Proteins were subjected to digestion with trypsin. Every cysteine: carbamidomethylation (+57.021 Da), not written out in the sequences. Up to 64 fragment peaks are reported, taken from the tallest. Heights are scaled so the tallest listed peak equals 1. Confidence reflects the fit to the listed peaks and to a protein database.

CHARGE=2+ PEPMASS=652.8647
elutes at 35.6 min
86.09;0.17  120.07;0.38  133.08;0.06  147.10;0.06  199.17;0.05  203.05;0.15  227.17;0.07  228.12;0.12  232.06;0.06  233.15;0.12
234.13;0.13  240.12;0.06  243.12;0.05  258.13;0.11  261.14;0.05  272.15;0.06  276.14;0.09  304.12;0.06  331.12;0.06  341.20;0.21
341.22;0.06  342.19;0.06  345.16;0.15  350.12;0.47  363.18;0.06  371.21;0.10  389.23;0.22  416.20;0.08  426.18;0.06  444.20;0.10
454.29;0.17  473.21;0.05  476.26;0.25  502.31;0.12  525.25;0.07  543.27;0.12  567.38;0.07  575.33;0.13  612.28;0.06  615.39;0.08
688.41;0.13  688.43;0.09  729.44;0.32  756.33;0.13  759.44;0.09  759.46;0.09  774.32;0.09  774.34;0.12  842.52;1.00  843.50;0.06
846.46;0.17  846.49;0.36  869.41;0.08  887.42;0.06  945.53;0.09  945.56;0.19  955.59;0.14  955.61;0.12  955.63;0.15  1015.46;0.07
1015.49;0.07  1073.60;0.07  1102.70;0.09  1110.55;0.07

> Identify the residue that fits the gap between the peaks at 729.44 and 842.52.
Taking the difference yields 113.08, in agreement with leucine or isoleucine (L/I), residue mass 113.08.

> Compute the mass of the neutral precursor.
In daltons, 1303.715, from (m/z − 1.00728) × 2.

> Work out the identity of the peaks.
{"y4": 502.31, "y5": 615.39, "y6": 729.44, "y7": 842.52, "y8": 955.61}

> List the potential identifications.
SDFILNLLLEK - 99%

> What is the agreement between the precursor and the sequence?
The deviation from the calculated m/z of 652.8767 is -18.3 ppm.